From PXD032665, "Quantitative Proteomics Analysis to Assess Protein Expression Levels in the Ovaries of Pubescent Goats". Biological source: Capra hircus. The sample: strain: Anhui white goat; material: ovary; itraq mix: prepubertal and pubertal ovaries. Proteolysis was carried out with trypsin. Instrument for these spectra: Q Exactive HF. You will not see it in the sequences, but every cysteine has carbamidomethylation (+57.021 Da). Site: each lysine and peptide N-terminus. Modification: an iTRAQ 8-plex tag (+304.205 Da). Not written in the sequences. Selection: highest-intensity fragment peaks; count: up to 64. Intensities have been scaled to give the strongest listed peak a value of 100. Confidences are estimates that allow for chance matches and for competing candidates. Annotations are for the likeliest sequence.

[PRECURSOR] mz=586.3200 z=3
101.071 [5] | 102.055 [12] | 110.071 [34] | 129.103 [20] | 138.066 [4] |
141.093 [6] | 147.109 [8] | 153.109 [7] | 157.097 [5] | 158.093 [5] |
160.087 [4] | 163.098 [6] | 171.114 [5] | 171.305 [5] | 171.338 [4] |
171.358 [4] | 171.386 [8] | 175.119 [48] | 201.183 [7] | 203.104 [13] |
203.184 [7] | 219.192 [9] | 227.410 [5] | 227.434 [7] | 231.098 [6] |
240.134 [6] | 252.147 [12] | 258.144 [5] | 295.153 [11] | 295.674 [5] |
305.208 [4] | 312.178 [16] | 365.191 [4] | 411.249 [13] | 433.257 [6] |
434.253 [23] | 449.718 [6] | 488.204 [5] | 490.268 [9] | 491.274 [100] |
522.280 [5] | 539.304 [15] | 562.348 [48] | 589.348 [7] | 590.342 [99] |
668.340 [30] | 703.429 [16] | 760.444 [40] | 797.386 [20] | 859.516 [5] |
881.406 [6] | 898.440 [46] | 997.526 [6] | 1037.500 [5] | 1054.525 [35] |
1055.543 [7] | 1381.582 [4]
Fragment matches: 175.12 (y1 +R), 312.18 (y2 +H), 411.25 (y3 +V), 539.30 (y4 +Q), 668.34 (y5 +E), 797.39 (y6 +E), 898.44 (y7 +T), 449.72 (y7^2), 997.53 (y8 +V), 1054.53 (y9 +G), 434.25 (b1 +E), 491.27 (b2 +G), 590.34 (b3 +V), 703.43 (b4 +I), 760.44 (b5 +G), 859.52 (b6 +V), 158.09 (y1-NH3), 295.15 (y2-NH3), 522.28 (y4-NH3), 881.41 (y7-NH3), 1037.50 (y9-NH3), 562.35 (a3), 129.10 (internal GV-CO), 157.10 (internal GV), 171.11 (internal IG), 203.10 (internal TE-CO), 231.10 (internal TE), 240.13 (internal GVT-H2O), 258.14 (internal GVT), 365.19 (internal QVH), 101.07 (imm(Q)), 102.06 (imm(E)), 110.07 (imm(H))
First choice: EGVIGVTEEQVHR
Confidence: 0.99
Molecular formula: C68[13C]7H125N22[15N]O25
Explained intensity: 83%
Cleavages seen: 12 of 12
Residues whose order the peaks leave open: none